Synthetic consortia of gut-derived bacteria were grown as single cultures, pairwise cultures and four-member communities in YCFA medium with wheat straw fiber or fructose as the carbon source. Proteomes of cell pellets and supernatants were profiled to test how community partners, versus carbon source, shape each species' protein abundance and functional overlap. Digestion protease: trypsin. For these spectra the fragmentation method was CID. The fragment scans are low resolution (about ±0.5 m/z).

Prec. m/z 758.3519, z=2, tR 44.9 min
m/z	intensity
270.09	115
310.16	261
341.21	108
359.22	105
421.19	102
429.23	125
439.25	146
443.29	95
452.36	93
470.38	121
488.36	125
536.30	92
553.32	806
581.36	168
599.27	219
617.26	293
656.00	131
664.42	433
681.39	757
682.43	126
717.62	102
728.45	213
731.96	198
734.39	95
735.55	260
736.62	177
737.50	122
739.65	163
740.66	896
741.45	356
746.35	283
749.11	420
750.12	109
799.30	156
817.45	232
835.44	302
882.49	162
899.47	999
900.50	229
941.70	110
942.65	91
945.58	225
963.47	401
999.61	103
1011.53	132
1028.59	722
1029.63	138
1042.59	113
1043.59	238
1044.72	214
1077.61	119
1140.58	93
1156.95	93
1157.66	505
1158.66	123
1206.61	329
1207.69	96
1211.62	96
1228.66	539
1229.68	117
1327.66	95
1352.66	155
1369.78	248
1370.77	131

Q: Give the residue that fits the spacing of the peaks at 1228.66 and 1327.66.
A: Observed 99.00, residue mass 99.07, matched to valine (V).

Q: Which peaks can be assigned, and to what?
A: 310.16 -> y2 +YK, 439.25 -> y3 +E, 553.32 -> y4 +N, 681.39 -> y5 +Q, 899.47 -> y7 +FA, 1028.59 -> y8 +E, 1157.66 -> y9 +E, 1228.66 -> y10 +A, 1327.66 -> y11 +V, 664.42 -> y11++, 359.22 -> b4, 488.36 -> b5 +E, 617.26 -> b6 +E, 835.44 -> b8 +FA, 963.47 -> b9 +Q, 1077.61 -> b10 +N, 1206.61 -> b11 +E, 1369.78 -> b12 +Y, 536.30 -> y4-NH3, 734.39 -> y6-H2O, 882.49 -> y7-NH3, 1011.53 -> y8-NH3, 1140.58 -> y9-NH3, 1211.62 -> y10-NH3, 341.21 -> b4-H2O, 470.38 -> b5-H2O, 599.27 -> b6-H2O, 746.35 -> b7-H2O, 817.45 -> b8-H2O, 945.58 -> b9-H2O, 1352.66 -> b12-NH3, 749.11 -> parent-H2O++, 682.43 -> y5 isotope, 900.50 -> y7 isotope, 1029.63 -> y8 isotope, 1158.66 -> y9 isotope, 1207.69 -> b11 isotope, 1229.68 -> y10 isotope, 1370.77 -> b12 isotope

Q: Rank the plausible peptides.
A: STVAEEFAQNEYK
Confidence in the match: secure